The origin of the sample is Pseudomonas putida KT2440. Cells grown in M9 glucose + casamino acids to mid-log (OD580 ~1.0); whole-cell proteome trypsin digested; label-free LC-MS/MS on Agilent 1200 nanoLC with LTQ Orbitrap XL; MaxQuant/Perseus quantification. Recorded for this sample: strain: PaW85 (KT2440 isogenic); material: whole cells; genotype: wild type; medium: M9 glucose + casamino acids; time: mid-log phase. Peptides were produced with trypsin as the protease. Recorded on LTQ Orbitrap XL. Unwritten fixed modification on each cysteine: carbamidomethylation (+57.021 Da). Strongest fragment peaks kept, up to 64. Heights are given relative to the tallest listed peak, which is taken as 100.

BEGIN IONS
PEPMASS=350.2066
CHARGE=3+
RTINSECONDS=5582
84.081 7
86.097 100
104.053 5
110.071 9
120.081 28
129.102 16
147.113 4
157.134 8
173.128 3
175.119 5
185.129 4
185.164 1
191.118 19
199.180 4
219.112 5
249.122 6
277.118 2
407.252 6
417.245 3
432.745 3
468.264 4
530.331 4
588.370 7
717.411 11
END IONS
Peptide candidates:
  LAFEALKEK: 0.99
Modified residues: none
Calculated monoisotopic mass: 1047.5964 Da
Error: +1.5 ppm
Matched intensity: 85%
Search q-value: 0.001
From protein: Exodeoxyribonuclease 7 large subunit (xseA, Q88P26)
Position in protein: 118-126
Species: Pseudomonas putida
Residues whose order the peaks leave open: A5-E8
Peak labels:
m/z 84.081: imm. K-NH3
m/z 86.097: imm. L/I
m/z 120.081: imm. F
m/z 129.102: y_1-H2O
m/z 147.113: y_1
m/z 157.134: a_2
m/z 185.129: b_2
m/z 191.118: internal AF-CO
m/z 219.112: internal AF
m/z 249.122: internal FE-CO
m/z 277.118: internal FE
m/z 432.745: y_7²⁺
m/z 468.264: y_8²⁺
m/z 588.370: y_5
m/z 717.411: y_6